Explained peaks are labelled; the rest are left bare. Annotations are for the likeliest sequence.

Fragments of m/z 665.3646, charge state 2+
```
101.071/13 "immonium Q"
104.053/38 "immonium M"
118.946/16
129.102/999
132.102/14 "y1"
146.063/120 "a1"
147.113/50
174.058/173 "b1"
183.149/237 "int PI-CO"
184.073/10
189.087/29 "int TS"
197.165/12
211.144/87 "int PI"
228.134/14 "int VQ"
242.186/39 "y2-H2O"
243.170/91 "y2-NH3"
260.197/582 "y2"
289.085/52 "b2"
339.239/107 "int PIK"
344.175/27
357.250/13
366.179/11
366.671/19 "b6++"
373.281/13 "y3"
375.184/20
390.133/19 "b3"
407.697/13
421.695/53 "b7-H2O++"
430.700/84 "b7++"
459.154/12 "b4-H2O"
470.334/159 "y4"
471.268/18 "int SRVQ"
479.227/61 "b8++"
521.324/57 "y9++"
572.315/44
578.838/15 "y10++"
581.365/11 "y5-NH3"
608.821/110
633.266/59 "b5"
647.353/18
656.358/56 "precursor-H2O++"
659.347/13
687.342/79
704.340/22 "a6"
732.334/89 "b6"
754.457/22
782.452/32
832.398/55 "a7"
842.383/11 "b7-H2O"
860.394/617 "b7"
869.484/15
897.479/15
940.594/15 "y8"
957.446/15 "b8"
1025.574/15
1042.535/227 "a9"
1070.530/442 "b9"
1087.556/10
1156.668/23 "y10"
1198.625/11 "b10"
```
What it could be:
* (+42.01)-MDTSRVQPIKL, 0.99
Chemical formula: C57H100N16O18S
Calculated mass: 1328.7122 Da
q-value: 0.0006
Taxon: Mus musculus
Neutral mass: 1328.715 Da
Order taken from the database: S4-R5

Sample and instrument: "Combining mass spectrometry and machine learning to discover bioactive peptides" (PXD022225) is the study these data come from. Species: Mus musculus. No protease step here; the peptides were measured undigested. MS/MS fragmentation: HCD.